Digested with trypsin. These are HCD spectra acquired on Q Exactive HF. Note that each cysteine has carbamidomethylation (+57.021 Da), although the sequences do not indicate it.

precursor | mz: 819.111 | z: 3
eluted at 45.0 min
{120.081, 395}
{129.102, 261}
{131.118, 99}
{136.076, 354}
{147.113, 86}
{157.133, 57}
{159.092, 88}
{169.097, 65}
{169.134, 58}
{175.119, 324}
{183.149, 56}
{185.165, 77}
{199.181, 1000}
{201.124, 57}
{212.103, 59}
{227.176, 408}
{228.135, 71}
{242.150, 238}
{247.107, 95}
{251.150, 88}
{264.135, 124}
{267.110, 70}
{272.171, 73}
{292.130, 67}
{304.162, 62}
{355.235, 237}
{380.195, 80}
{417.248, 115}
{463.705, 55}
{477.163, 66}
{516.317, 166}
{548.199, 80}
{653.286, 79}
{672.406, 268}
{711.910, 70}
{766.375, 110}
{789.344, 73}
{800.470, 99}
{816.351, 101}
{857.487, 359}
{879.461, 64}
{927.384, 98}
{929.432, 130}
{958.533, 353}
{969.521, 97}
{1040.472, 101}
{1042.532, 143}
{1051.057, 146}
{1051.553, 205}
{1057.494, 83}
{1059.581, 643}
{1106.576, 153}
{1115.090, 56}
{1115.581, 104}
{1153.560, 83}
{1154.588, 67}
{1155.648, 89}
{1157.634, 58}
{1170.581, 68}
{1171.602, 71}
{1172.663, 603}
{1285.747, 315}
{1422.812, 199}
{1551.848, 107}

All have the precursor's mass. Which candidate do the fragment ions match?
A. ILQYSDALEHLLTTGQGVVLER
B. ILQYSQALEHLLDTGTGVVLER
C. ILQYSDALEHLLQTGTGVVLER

Answer: A

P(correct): 99%
Fragment ions: 136.076 = immonium Y | 175.119 = y1 | 199.181 = a2 | 227.176 = b2 | 242.150 = LQ internal | 251.150 = HL internal | 264.135 = QY-CO internal | 267.110 = EH internal | 292.130 = QY internal | 304.162 = y2 | 355.235 = b3 | 380.195 = LEH internal | 417.248 = y3 | 516.317 = y4 | 672.406 = y6 | 711.910 = y13^2 | 800.470 = y7 | 857.487 = y8 | 958.533 = y9 | 969.521 = y18^2 | 1042.532 = y19-NH3^2 | 1051.057 = y19^2 | 1051.553 = y19^2 isotope | 1059.581 = y10 | 1106.576 = y20-NH3^2 | 1115.090 = y20^2 | 1153.560 = b10-NH3 | 1155.648 = y11-NH3 | 1170.581 = b10 | 1172.663 = y11 | 1285.747 = y12 | 1422.812 = y13 | 1551.848 = y14